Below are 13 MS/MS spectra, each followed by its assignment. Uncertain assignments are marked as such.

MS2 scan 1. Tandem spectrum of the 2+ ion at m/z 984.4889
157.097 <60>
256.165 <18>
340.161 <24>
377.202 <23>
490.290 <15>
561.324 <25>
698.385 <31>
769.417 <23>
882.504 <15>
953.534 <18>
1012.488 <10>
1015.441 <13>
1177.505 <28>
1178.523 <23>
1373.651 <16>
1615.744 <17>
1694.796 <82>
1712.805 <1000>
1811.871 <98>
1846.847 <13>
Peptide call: [+43.0058]-LVPGGGAC[+57.0215]EMALAHALTEK
Chance of being right: 0.90
Also possible: n/a
Formula: C83H138N24O27S2
Explained intensity: 95%
Fragment ions: 377.202 = y3 | 490.290 = y4 | 561.324 = y5 | 698.385 = y6 | 769.417 = y7 | 882.504 = y8 | 953.534 = y9 | 1373.651 = y12 | 1615.744 = y16 | 1712.805 = y17 | 1811.871 = y18 | 157.097 = b1 | 256.165 = b2 | 1015.441 = b10 | 1694.796 = y17-H2O | 340.161 = int. PGGGA

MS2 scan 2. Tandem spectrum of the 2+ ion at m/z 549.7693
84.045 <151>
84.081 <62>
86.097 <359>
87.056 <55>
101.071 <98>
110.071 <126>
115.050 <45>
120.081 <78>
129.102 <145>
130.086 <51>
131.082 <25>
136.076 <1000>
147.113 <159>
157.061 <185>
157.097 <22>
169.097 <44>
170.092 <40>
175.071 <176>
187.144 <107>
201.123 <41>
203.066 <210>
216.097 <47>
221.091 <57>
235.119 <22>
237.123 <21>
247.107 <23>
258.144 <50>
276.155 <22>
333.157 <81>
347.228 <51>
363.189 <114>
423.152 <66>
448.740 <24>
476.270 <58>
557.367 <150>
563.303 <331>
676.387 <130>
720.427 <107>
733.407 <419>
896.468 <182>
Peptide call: SDYGISLSEK
Chance of being right: 0.99
Also possible: n/a
Formula: C47H75N11O19
Explained intensity: 74%
Organism: Nematostella vectensis
Termini: one end was not made by the enzyme
Fragment ions: 147.113 = y1 | 276.155 = y2 | 363.189 = y3 | 476.270 = y4 | 563.303 = y5 | 676.387 = y6 | 733.407 = y7 | 896.468 = y8 | 448.740 = y8²⁺ | 203.066 = b2 | 423.152 = b4 | 129.102 = y1-H2O | 130.086 = y1-NH3 | 258.144 = y2-H2O | 175.071 = a2 | 201.123 = int. IS | 221.091 = int. YG | 84.045 = imm. E-H2O | 84.081 = imm. K-NH3 | 86.097 = imm. L/I | 136.076 = imm. Y

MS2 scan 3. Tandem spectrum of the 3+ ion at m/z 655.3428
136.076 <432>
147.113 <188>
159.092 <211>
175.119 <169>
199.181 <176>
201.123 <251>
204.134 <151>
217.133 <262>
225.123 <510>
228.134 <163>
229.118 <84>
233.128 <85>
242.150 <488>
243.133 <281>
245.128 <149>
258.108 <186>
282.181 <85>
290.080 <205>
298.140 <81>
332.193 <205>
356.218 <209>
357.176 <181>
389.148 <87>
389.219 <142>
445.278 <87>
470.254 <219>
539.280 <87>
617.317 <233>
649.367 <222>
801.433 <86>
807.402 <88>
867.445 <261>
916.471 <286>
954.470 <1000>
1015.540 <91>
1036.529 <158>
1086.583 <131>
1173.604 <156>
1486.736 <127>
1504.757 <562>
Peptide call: LQFAPFSSAVDAIFWHK
Chance of being right: 0.99
Also possible: n/a
Formula: C96H134N22O23
Explained intensity: 41%
Organism: Nematostella vectensis
Termini: one end was not made by the enzyme
Fragment ions: 147.113 = y1 | 470.254 = y3 | 617.317 = y4 | 801.433 = y6 | 916.471 = y7 | 1015.540 = y8 | 1086.583 = y9 | 1173.604 = y10 | 1504.757 = y13 | 242.150 = b2 | 389.219 = b3 | 1486.736 = y13-H2O | 225.123 = b2-NH3 | 357.176 = int. AVDA | 159.092 = imm. W

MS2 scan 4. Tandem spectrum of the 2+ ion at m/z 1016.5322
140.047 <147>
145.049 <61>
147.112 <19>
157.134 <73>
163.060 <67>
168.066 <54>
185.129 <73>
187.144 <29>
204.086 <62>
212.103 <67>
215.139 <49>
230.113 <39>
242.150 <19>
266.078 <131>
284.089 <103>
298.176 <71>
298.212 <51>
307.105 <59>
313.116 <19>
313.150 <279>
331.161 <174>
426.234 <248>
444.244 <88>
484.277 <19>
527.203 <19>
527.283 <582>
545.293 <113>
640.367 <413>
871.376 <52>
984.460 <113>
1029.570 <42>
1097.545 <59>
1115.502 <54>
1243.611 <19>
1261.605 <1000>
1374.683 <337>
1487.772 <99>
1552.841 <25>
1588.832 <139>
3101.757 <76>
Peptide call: [+43.0058]-SVTLTIIPSFIC[+57.0215]EHIMK
Chance of being right: 0.40
Also possible: n/a
Fragment ions: 147.112 = y1 | 1261.605 = y10 | 1374.683 = y11 | 1487.772 = y12 | 1588.832 = y13 | 230.113 = b2 | 331.161 = b3 | 444.244 = b4 | 545.293 = b5 | 212.103 = b2-H2O | 313.150 = b3-H2O | 426.234 = b4-H2O | 527.283 = b5-H2O | 640.367 = b6-H2O | 187.144 = int. TL-CO | 215.139 = int. TL | 298.176 = int. IPS

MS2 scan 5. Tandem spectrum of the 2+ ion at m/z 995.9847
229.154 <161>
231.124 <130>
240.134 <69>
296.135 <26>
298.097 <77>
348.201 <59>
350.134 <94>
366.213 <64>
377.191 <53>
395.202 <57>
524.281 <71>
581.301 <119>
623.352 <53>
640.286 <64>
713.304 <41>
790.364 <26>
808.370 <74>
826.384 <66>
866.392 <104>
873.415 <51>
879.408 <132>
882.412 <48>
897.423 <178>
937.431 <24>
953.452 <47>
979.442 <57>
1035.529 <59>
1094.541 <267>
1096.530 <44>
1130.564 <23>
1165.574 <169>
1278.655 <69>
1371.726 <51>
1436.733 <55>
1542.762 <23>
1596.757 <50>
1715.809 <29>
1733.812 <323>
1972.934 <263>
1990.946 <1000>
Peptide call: SDFVTYELYYKPEHAK selected as M+1
Chance of being right: 0.70
Also possible: n/a
Fragment ions: 581.301 = y5 | 1035.529 = y8 | 350.134 = b3 | 713.304 = b6 | 937.431 = b8-H2O

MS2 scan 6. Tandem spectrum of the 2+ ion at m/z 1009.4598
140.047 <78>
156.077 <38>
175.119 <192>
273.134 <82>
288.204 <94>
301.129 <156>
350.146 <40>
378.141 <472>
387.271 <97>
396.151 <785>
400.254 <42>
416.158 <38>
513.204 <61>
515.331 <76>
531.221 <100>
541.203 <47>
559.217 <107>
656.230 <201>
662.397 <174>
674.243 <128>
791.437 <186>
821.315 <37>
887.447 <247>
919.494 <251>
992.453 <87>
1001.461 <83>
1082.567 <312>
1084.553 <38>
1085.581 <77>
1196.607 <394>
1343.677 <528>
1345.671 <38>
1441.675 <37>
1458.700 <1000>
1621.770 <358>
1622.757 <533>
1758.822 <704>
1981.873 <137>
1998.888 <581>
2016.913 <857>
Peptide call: EEHYDFNYQEFQVLR selected as M+1
Chance of being right: 0.99
Also possible: n/a
Formula: C92H125N23O29
Explained intensity: 78%
Organism: Nematostella vectensis
Fragment ions: 175.119 = y1 | 288.204 = y2 | 387.271 = y3 | 515.331 = y4 | 662.397 = y5 | 791.437 = y6 | 919.494 = y7 | 1082.567 = y8 | 1196.607 = y9 | 1343.677 = y10 | 1458.700 = y11 | 1621.770 = y12 | 1758.822 = y13 | 396.151 = b3 | 559.217 = b4 | 674.243 = b5 | 821.315 = b6 | 1441.675 = y11-NH3 | 378.141 = b3-H2O | 541.203 = b4-H2O | 656.230 = b5-H2O | 531.221 = a4 | 2016.913 = prec | 273.134 = int. HY-CO | 301.129 = int. HY | 416.158 = int. HYD

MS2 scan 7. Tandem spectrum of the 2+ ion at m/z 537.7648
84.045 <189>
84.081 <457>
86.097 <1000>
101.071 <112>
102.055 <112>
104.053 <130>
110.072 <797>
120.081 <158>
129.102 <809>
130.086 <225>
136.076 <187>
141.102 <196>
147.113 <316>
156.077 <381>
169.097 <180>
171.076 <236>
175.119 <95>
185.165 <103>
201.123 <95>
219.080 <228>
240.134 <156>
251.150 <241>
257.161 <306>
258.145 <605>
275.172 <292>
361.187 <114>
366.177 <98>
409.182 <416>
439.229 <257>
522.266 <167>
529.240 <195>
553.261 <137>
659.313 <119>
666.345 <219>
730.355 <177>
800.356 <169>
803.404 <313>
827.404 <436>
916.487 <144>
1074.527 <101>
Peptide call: [+43.0058]-DLHLYDQK
Chance of being right: 0.80
Also possible: n/a
Fragment ions: 147.113 = y1 | 275.172 = y2 | 553.261 = y4 | 666.345 = y5 | 803.404 = y6 | 916.487 = y7 | 409.182 = b3 | 522.266 = b4 | 800.356 = b6 | 129.102 = y1-H2O | 130.086 = y1-NH3 | 257.161 = y2-H2O | 258.145 = y2-NH3 | 1074.527 = prec | 251.150 = int. LH | 529.240 = int. HLYD | 84.045 = imm. Q-NH3 | 84.081 = imm. K-NH3 | 86.097 = imm. L/I | 101.071 = imm. Q | 110.072 = imm. H | 136.076 = imm. Y

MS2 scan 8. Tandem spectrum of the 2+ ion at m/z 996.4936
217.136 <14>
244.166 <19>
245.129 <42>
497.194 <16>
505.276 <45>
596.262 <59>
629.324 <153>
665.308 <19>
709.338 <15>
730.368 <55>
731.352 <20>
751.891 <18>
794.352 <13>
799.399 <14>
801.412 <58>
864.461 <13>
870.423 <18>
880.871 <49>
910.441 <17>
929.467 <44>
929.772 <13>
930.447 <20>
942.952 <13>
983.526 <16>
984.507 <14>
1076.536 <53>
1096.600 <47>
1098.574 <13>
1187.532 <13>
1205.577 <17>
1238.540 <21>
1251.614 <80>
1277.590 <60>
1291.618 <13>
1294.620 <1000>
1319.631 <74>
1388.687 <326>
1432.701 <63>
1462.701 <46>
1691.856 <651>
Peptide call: IMQDALNEFQATPEEVR selected as M+1
Chance of being right: 0.90
Also possible: n/a
Formula: C85H135N23O30S
Explained intensity: 18%
Organism: Nematostella vectensis
Fragment ions: 629.324 = y5 | 730.368 = y6 | 801.412 = y7 | 929.467 = y8 | 1076.536 = y9 | 1205.577 = y10 | 1319.631 = y11 | 1432.701 = y12 | 245.129 = b2 | 217.136 = a2

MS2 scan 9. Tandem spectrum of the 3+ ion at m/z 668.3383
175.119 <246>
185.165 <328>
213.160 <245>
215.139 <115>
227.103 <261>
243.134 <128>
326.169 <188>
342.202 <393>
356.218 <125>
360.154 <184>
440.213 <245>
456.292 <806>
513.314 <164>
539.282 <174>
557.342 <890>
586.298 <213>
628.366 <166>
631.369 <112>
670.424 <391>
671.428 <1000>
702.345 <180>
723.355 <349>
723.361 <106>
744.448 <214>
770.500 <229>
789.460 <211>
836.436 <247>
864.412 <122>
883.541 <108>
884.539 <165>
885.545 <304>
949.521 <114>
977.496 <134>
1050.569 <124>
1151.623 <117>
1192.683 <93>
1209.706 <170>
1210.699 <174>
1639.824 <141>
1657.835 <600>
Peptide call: DTKPFDFTTLLHTYFR selected as M+1
Chance of being right: 0.99
Also possible: n/a
Formula: C95H136N22O26
Explained intensity: 24%
Organism: Nematostella vectensis
Fragment ions: 175.119 = y1 | 243.134 = y3²⁺ | 586.298 = y4 | 723.355 = y5 | 836.436 = y6 | 949.521 = y7 | 1050.569 = y8 | 1151.623 = y9 | 1657.835 = y13 | 1639.824 = y13-H2O | 360.154 = int. PFD

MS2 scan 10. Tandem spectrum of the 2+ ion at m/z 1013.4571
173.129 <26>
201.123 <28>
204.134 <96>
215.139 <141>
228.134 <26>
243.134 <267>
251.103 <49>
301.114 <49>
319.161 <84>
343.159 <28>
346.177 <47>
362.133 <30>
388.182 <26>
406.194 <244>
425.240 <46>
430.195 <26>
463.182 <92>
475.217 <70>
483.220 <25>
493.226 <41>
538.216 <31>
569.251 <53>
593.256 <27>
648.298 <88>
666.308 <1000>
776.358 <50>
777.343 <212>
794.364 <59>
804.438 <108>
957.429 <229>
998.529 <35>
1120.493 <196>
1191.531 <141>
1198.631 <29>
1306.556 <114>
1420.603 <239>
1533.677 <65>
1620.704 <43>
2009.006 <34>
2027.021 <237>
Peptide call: LEYSLNDAYYQPYSDGK
Chance of being right: 0.75
Also possible: n/a
Fragment ions: 204.134 = y2 | 319.161 = y3 | 569.251 = y5 | 666.308 = y6 | 794.364 = y7 | 957.429 = y8 | 1120.493 = y9 | 1191.531 = y10 | 1306.556 = y11 | 1420.603 = y12 | 1533.677 = y13 | 243.134 = b2 | 406.194 = b3 | 493.226 = b4 | 1620.704 = b13 | 648.298 = y6-H2O | 776.358 = y7-H2O | 777.343 = y7-NH3 | 388.182 = b3-H2O | 475.217 = b4-H2O | 215.139 = a2 | 173.129 = int. SL-CO | 201.123 = int. SL | 228.134 = int. LN | 251.103 = int. YS | 301.114 = int. NDA | 343.159 = int. LND | 430.195 = int. SLND | 463.182 = int. PYSD

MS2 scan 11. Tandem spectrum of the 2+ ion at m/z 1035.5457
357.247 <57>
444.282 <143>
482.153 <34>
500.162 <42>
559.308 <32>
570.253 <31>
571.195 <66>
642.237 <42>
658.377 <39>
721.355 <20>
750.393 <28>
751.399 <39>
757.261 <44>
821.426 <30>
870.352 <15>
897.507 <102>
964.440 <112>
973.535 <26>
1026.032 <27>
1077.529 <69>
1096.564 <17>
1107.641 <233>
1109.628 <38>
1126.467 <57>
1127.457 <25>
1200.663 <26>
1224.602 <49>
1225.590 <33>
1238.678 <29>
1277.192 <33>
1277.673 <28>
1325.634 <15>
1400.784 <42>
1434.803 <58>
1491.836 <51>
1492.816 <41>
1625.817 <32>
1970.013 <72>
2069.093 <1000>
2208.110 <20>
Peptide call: VPSGNDVSLNIMAIVDPLSK selected as M+1
Chance of being right: 0.90
Also possible: n/a
Formula: C90H153N23O30S
Explained intensity: 50%
Organism: Nematostella vectensis
Fragment ions: 444.282 = y4 | 559.308 = y5 | 658.377 = y6 | 973.535 = y9 | 1200.663 = y11 | 1400.784 = y13 | 1970.013 = y19 | 570.253 = b6 | 1096.564 = b11 | 1625.817 = b16 | 2069.093 = prec

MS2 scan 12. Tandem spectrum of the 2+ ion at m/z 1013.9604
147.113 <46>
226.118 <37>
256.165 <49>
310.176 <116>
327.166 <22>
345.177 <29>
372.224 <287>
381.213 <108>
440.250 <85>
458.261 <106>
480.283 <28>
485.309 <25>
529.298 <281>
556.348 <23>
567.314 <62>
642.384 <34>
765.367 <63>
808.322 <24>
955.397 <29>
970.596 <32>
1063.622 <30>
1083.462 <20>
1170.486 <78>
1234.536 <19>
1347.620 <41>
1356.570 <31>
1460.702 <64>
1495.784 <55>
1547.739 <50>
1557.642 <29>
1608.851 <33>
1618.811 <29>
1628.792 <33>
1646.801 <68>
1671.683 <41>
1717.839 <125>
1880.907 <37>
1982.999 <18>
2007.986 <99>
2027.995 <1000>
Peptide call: AALVNSNWSQFNEETC[+57.0215]R selected as M+1
Chance of being right: 0.90
Also possible: n/a
Formula: C85H128N26O30S
Explained intensity: 9%
Organism: Nematostella vectensis
Fragment ions: 808.322 = y6 | 955.397 = y7 | 1083.462 = y8 | 1170.486 = y9 | 1356.570 = y10 | 1557.642 = y12 | 1671.683 = y13 | 256.165 = b3

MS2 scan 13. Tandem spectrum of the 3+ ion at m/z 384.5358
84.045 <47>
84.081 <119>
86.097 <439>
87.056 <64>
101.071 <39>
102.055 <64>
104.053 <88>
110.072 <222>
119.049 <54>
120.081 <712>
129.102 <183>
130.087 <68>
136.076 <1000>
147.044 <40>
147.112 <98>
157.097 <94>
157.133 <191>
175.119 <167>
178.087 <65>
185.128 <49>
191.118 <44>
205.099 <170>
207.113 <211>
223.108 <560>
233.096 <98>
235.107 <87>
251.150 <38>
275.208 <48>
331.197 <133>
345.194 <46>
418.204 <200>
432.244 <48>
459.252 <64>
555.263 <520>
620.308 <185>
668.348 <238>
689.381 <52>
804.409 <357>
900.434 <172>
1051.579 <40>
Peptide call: YALN[+0.9840]GEEVKK
Chance of being right: 0.85
Also possible: n/a
Formula: C51H82N12O18
Explained intensity: 41%
Organism: Nematostella vectensis
Fragment ions: 147.112 = y1 | 275.208 = y2 | 689.381 = y6 | 345.194 = y6²⁺ | 804.409 = y7 | 459.252 = y8²⁺ | 235.107 = b2 | 129.102 = y1-H2O | 130.087 = y1-NH3 | 207.113 = a2 | 84.045 = imm. E-H2O | 84.081 = imm. K-NH3 | 86.097 = imm. L/I | 102.055 = imm. E | 136.076 = imm. Y

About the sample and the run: The origin of the sample is Nematostella vectensis. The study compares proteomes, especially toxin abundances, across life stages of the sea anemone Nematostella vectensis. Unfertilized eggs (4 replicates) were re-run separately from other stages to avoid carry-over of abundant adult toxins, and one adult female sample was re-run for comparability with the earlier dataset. Protease used: trypsin. Acquired on Q Exactive. Charge deconvolution was applied to those fragments whose charge was readable.